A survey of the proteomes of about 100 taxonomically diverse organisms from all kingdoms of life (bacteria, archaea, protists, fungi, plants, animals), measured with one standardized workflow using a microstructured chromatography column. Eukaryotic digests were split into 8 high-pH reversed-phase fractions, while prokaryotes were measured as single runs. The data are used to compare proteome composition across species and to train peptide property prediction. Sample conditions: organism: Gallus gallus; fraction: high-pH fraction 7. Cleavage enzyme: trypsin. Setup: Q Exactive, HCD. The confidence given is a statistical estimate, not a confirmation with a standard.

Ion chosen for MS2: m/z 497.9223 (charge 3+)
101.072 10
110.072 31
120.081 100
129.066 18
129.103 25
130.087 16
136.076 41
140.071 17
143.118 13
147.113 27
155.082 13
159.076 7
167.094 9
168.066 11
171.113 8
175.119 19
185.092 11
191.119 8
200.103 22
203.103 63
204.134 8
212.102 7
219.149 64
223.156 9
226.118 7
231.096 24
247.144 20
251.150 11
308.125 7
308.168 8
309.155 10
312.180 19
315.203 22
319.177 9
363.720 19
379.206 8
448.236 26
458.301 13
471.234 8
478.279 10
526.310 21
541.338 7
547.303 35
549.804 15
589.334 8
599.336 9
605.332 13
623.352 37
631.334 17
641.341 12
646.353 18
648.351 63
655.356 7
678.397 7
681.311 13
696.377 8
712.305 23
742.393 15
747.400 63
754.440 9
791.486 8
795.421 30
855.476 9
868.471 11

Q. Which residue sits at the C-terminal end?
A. Lysine, K.

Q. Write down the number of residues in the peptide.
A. 13 residues.

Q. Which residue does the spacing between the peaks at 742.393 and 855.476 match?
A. Observed 113.083, residue mass 113.084, matched to leucine or isoleucine (L/I).

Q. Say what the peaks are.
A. y1 (147.113); y4 (458.301); y5 (605.332); y6 (742.393); y7 (855.476); y10^2+ (549.804); y11^2+ (631.334); b2 (231.096); y1-H2O (129.103); y1-NH3 (130.087); y5-CH4SO (541.338); y6-CH4SO (678.397); y11-CH4SO^2+ (599.336); a2 (203.103); int(YGS) (308.125); imm(H) (110.072); imm(Y) (136.076)

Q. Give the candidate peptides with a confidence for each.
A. TEYGSVLHM[Oxidation]PTLK 99%
Likely interfering peptide: AGAFTVIC[Carbamidomethyl]R/2 at m/z 497.76, with b2 (129.066); y1 (175.119); b3 (200.103); y3 (448.236); y4 (547.303); y5 (648.351); y6 (795.421)